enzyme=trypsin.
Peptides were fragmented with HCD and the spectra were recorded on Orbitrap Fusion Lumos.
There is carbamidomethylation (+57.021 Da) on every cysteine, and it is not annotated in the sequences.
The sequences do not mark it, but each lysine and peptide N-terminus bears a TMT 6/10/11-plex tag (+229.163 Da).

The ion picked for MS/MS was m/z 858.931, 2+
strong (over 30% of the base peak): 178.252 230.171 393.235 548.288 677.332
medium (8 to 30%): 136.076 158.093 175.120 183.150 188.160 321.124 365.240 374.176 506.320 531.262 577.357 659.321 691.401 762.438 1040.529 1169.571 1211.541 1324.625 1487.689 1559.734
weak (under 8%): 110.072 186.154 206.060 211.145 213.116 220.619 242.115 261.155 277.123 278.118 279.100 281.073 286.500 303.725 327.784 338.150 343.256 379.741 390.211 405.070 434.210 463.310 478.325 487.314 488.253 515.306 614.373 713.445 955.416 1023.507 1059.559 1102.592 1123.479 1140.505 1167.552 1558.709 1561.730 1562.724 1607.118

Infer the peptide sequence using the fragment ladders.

The precursor has m/z 858.931 and charge 2+, which gives a neutral mass of 1715.847 Da.

y ions, from the C-terminus, starting at water plus a proton (19.018):
y1 175.120: +156.102 = R
y2 338.150: +163.030 = M(+31.99)
y4 548.288: +210.138 = a gap that could be L/I + P
y5 677.332: +129.044 = E
y7 955.416: +278.084 = a gap that could be D + Y, or M + M(+15.99)
y9 1140.505: +185.089 = a gap that could be A + N, or G + Q
y10 1211.541: +71.036 = A
y11 1324.625: +113.084 = L/I
From the last y ion to the intact peptide (MH+): 392.23 = Y with the terminal +229.16

Start at 1.007 (a proton) and follow the b series from the N-terminus:
b1 393.235: +392.228 = Y with the terminal +229.16
b2 506.320: +113.085 = L/I
b3 577.357: +71.037 = A
b4 691.401: +114.044 = N
b5 762.438: +71.037 = A
b7 1040.529: +278.091 = a gap that could be D + Y, or F + M, or M + M(+15.99)
b8 1169.571: +129.042 = E

These steps get as far as YLANA<278.091>E<210.138>M(+31.99)R, leaving the gaps open. L = Leu or Ile.

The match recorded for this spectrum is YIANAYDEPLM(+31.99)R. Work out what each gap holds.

278.091: YD, 278.090 by calculation
210.138: PL, 210.137 by calculation
The peptide's calculated mass is 1715.839 Da.

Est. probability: 90%
Labelled peaks: {"136.076": "Y immonium", "158.093": "y1-NH3", "175.120": "y1", "183.150": "int(PL-CO)", "211.145": "int(PL)", "230.171": "tag ion", "277.123": "int(LM(+31.99))", "279.100": "int(YD)", "321.124": "y2-NH3", "338.150": "y2", "365.240": "a1", "374.176": "int(PLM(+31.99))", "393.235": "b1", "434.210": "y3-NH3", "478.325": "a2", "506.320": "b2", "531.262": "y4-NH3", "548.288": "y4", "577.357": "b3", "659.321": "y5-H2O", "677.332": "y5", "691.401": "b4", "762.438": "b5", "955.416": "y7", "1023.507": "b7-NH3", "1040.529": "b7", "1123.479": "y9-NH3", "1140.505": "y9", "1169.571": "b8", "1211.541": "y10", "1324.625": "y11"}